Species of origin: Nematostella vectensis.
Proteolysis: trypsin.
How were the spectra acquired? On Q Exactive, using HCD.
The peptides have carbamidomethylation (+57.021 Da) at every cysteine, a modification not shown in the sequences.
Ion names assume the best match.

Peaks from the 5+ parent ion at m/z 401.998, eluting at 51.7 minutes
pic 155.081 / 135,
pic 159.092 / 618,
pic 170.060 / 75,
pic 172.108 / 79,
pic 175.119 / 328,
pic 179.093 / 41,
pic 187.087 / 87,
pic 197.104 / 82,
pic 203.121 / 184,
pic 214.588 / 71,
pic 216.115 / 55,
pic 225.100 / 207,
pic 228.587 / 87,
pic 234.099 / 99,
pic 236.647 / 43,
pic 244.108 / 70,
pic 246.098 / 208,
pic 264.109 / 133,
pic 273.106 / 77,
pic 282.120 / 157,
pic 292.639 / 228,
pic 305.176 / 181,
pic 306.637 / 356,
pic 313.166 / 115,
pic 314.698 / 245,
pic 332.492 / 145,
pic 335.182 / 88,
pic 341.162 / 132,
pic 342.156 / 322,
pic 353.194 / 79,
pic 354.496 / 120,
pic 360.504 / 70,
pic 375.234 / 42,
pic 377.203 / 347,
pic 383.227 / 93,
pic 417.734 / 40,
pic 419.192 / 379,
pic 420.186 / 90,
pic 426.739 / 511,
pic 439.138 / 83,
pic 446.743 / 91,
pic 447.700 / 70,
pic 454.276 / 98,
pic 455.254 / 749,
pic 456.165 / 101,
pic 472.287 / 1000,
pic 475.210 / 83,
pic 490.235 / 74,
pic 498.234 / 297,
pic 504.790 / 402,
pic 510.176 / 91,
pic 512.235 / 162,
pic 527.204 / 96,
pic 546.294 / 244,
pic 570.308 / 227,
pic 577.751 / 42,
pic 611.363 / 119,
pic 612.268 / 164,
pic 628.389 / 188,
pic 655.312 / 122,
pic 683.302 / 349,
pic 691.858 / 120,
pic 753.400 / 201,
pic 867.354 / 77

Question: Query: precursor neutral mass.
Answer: M = (m/z − 1.00728) × 5 = 2004.954 Da.

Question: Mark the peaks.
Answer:
m/z 472.29: y4
m/z 159.09: immonium W
m/z 426.74: y8(2+)
m/z 419.19: b8(2+)
m/z 306.64: b5(2+)
m/z 683.30: b6
m/z 377.20: y7(2+)
m/z 175.12: y1
m/z 342.16: b6(2+)
m/z 225.10: SH internal
m/z 753.40: y7
m/z 305.18: y5(2+)
m/z 612.27: b5
m/z 512.24: b9(2+)
m/z 282.12: GSH internal
m/z 155.08: PG internal
m/z 264.11: GSH-H2O internal
m/z 341.16: PGW internal
m/z 655.31: a6
m/z 456.17: CGTH internal
m/z 454.28: y4-H2O
m/z 475.21: b4
m/z 197.10: SH-CO internal
m/z 244.11: GW internal
m/z 216.12: GW-CO internal
m/z 236.65: y4(2+)
m/z 375.23: y3
m/z 577.75: b10(2+)
m/z 417.73: y8-H2O(2+)

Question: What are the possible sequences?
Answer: RCGTHAPGWMVGSHPSLR - 0.99

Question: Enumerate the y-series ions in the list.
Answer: y1, y3, y4, y5, y7 and y8.

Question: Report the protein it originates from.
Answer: Cadherin domain-containing protein (NEMVEDRAFT_v1g207195, A7S5P0), residues 97 to 114; number of other genes with the same peptide: 8.